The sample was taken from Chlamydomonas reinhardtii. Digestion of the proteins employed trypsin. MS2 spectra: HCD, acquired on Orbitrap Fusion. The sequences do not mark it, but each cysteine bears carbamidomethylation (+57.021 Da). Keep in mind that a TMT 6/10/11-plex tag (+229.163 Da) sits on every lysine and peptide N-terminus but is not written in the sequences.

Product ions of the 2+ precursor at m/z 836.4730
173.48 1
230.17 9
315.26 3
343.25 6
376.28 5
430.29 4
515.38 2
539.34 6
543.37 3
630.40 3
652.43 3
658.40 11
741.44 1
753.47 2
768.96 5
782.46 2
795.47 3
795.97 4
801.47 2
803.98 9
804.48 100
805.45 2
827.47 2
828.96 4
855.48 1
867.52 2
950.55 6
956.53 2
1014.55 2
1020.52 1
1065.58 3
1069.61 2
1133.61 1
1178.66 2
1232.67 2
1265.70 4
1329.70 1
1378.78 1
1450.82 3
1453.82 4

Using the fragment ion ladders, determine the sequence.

With m/z 836.4730 and charge 2+, the precursor has a neutral mass of 1670.931 Da.

y-ion ladder, read starting at the C-terminus, from H2O plus a proton (19.018):
y1 376.28: +357.26 = K(+229.16)
y2 539.34: +163.06 = Y
y3 652.43: +113.09 = L/I
y4 753.47: +101.04 = T
y5 867.52: +114.05 = N
y6 1014.55: +147.03 = M(+15.99)
y? 1329.70: +315.15 = a gap, not read here
Interval from the last y ion to the full peptide (MH+): 342.24 = L/I with the terminal +229.16

b-ion series, N-terminus onward, starting at 1.007 (a proton):
b1 343.25: +342.24 = L/I with the terminal +229.16
b2 430.29: +87.04 = S
b3 543.37: +113.08 = L/I
b4 658.40: +115.03 = D
b? 1020.52: +362.12 = a gap, not read here
b? 1133.61: +113.09 = L/I
Beyond the last b ion, up to the whole peptide (MH+, less water): 520.32 = a gap that may be K(+229.16) + Y (this step gives no order)

With a calculated mass of 1670.932 Da, LSIDM(ox)NTIYK is the matched peptide. The masses do not tell L from I, so that choice is not read from the ladders.

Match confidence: high
Annotation:
804.48: precursor-CH4SO^2
658.40: b4
230.17: intact tag
950.55: y6-CH4SO
539.34: y2
343.25: b1
376.28: y1
1265.70: y9-CH4SO
430.29: b2
1065.58: y7-CH4SO
652.43: y3
315.26: a1
543.37: b3
630.40: a4
1069.61: b8-CH4SO
867.52: y5
515.38: a3
827.47: precursor-H2O^2
956.53: b7-CH4SO
753.47: y4
1178.66: y8-CH4SO
1014.55: y6
1232.67: b9-CH4SO
855.48: b6-CH4SO
1020.52: b7
741.44: b5-CH4SO
1329.70: y9
1133.61: b8